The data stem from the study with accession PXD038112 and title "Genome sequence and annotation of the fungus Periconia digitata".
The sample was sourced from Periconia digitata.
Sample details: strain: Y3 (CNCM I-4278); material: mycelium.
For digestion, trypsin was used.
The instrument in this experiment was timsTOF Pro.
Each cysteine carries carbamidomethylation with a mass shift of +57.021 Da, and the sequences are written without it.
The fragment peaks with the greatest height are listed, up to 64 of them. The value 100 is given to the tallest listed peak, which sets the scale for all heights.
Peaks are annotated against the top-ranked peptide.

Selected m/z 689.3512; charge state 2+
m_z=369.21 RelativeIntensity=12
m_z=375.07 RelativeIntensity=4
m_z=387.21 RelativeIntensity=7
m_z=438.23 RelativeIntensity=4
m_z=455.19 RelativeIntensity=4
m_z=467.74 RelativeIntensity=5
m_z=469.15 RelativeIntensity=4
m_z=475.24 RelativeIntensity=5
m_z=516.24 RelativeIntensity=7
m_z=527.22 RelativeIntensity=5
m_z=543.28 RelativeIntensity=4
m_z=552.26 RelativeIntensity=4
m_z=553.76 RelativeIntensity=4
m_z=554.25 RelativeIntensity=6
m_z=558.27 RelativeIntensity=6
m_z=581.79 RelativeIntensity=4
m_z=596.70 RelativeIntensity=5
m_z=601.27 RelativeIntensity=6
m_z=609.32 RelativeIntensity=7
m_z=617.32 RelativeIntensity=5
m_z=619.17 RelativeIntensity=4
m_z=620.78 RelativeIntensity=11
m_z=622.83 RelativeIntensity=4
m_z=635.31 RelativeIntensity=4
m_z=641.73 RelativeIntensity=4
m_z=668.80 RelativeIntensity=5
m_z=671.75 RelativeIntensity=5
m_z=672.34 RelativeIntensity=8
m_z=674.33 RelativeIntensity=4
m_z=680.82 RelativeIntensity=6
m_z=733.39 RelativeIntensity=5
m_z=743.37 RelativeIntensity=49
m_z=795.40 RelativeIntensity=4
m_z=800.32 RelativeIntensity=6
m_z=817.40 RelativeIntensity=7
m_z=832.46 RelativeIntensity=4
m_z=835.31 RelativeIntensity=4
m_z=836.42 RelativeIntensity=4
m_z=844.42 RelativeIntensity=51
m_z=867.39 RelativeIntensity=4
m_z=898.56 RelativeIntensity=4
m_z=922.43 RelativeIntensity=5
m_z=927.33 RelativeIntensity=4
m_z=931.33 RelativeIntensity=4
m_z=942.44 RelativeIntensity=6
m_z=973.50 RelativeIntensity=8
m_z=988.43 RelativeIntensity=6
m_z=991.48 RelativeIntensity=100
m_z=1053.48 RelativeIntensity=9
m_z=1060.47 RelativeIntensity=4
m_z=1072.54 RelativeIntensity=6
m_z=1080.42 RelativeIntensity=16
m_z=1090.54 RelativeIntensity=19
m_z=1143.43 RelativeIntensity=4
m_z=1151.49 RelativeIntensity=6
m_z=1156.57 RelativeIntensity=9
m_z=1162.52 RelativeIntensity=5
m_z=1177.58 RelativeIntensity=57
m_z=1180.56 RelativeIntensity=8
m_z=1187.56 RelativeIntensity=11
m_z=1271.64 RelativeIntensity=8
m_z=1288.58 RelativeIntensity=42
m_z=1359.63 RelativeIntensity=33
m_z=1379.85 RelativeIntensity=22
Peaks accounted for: 438.23 -> y3+ | 672.34 -> y5+ | 743.37 -> y6+ | 844.42 -> y7+ | 991.48 -> y8+ | 1090.54 -> y9+ | 1177.58 -> y10+ | 387.21 -> b4+ | 1072.54 -> y9-H2O+ | 369.21 -> b4-H2O+ | 617.32 -> b6-H2O+ | 455.19 -> internal-YYQ
Call: SLSVFTAAYYQK
Estimated confidence: very high
Also possible: none
Chemical formula: C65H96N14O19
Error: -7.1 ppm
Share of listed intensity explained: 46%
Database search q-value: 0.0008
From protein: Mitochondrial outer membrane protein porin (PDIGIT_LOCUS11759, A0A9W4XNQ1)
Organism: Periconia digitata
Neutral mass: 1376.688 Da
Peptide ends: one end was not made by the enzyme